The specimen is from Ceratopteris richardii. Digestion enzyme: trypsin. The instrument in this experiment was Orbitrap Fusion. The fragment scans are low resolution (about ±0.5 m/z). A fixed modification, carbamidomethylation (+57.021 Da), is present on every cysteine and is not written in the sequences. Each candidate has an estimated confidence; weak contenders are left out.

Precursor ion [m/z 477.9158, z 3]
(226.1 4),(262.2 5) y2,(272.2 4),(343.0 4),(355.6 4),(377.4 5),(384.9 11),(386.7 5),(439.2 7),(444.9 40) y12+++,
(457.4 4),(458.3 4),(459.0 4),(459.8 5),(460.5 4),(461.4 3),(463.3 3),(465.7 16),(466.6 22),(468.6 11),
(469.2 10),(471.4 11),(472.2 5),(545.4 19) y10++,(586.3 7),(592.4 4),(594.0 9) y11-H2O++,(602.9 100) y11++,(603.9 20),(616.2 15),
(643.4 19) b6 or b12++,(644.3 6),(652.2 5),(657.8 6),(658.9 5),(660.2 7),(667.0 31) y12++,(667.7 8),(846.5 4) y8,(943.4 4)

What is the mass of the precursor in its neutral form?
1430.726 Da, which is the difference m/z − 1.00728 multiplied by 3.

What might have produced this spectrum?
VKDDKGEGELVDK (99%)

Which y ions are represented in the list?
y2, y8, y10, y11 and y12.